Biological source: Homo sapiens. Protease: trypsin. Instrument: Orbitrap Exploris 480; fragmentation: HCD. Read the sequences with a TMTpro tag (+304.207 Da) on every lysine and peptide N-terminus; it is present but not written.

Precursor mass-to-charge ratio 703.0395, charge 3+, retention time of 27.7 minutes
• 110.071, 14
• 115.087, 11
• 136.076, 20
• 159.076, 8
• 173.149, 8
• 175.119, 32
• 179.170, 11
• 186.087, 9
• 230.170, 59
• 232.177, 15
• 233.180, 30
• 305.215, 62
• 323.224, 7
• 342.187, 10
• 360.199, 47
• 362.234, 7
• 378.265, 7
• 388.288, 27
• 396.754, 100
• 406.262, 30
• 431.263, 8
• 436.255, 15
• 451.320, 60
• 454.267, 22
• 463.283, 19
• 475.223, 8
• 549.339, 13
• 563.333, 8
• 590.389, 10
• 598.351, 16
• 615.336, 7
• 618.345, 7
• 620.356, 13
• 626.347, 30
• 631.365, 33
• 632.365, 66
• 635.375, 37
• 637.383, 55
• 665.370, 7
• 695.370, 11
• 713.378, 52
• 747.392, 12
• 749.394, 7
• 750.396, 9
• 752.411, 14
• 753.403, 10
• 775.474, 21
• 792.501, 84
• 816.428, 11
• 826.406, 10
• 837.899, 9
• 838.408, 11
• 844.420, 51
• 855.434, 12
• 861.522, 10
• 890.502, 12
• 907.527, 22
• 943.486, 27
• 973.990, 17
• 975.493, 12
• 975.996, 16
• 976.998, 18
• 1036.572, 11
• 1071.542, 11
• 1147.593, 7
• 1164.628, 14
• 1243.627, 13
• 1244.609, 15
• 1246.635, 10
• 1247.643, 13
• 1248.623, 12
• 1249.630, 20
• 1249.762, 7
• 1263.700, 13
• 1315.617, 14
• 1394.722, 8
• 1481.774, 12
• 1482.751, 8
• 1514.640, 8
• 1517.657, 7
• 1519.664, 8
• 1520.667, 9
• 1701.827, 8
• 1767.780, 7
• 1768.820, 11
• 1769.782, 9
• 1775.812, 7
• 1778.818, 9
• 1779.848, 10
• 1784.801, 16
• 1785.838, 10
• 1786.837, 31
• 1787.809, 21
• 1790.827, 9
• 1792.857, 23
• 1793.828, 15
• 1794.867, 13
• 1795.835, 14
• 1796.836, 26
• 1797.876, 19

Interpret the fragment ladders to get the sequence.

Neutral precursor mass: 2106.097 Da, from m/z 703.0395 at charge 3+.

The y ladder begins at 19.018 (water plus a proton) and is read from the C-terminus:
y1 451.320: +432.302 = K(+304.21)
y 792.501: +341.181 = a gap of unknown composition
y 907.527: +115.026 = a mass that would fit D
y 1036.572: +129.045 = E
y 1164.628: +128.056 = Q
y 1263.700: +99.072 = V
y 1481.774: +218.074 = a gap (could be A + M(+15.99), or M + S, in either order)
Remaining mass between the last y ion and MH+: 625.33 = a gap of unknown composition

b ladder (N-terminus first), start = proton (1.007):
b1 406.262: +405.255 = T with the terminal +304.21
b2 463.283: +57.021 = G
b3 626.347: +163.064 = Y
b4 713.378: +87.031 = S
b5 844.420: +131.042 = M
b6 943.486: +99.066 = V
b7 1071.542: +128.056 = Q
b9 1315.617: +244.075 = a gap (could be D + E, or M(+15.99) + P, in either order)

The steps fix TGYSMVQE<gap 115.026><gap 341.181>K, where a mass stands for residues that they leave open.

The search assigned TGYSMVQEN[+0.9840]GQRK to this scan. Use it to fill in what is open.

115.026 = N[+0.9840] (calculated 115.027)
341.181 = GQR (calculated 341.181)
Total: 2106.102 Da calculated, 2106.097 Da from the precursor.

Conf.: almost certain
What each peak is: y1 at 451.32; y4 at 792.50; y4^2+ at 396.75; y5 at 907.53; y5^2+ at 454.27; y6 at 1036.57; y7 at 1164.63; y8 at 1263.70; y10 at 1481.77; b1 at 406.26; b2 at 463.28; b3 at 626.35; b4 at 713.38; b5 at 844.42; b6 at 943.49; b7 at 1071.54; b9 at 1315.62; y2-NH3 at 590.39; y4-NH3 at 775.47; y5-NH3 at 890.50; y7-NH3 at 1147.59; b4-H2O at 695.37; b5-H2O at 826.41; a1 at 378.27; a3 at 598.35; a5 at 816.43; int GQ at 186.09; int GQR at 342.19; immonium Y at 136.08; tag ion at 305.22